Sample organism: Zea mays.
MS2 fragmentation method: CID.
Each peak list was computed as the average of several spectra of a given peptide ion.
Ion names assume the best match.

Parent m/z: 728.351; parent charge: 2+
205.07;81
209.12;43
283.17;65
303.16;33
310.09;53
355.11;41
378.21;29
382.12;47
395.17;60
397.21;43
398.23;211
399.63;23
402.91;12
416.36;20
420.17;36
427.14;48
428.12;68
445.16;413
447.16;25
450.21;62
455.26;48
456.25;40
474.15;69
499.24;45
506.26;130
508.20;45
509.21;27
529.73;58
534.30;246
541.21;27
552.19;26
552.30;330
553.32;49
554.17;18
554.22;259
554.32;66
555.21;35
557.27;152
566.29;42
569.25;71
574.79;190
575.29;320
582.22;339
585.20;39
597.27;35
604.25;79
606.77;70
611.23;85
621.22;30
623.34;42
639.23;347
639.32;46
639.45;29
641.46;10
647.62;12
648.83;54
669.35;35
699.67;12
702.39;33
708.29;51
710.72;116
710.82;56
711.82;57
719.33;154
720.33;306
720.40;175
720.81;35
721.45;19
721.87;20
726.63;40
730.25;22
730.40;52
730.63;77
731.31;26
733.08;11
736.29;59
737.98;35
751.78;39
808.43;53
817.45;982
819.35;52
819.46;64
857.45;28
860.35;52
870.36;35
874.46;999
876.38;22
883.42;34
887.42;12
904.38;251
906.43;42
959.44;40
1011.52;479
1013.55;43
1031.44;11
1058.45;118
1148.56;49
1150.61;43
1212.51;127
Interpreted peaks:
mz,ion
283.17,y3-H2O
398.23,y4
427.14,b3-H2O
445.16,b3
455.26,y5
506.26,y11 2+
529.73,b10 2+
552.30,y6
553.32,y6 iso1
554.22,a4
566.29,y12-NH3 2+
569.25,b11-H2O 2+
574.79,y12 2+
582.22,b4
606.77,b12 2+
611.23,a5
621.22,b5-H2O
623.34,y7
639.23,b5
708.29,a6
719.33,parent-H2O 2+
720.40,y8
736.29,b6
817.45,y9
857.45,y10-NH3
874.46,y10
876.38,a8
904.38,b8
1011.52,y11
1058.45,b10
1148.56,y12
1212.51,b12
Proposed peptides:
1) C[+57.0215]FHHGPPAPGPGPK - 99%
Mods: carbamidomethylation on C1 | Chemical formula: C66H94N20O16S | Calculated monoisotopic mass: 1454.6877 Da | Share of listed intensity explained: 64% | Bonds covered: 10 of 13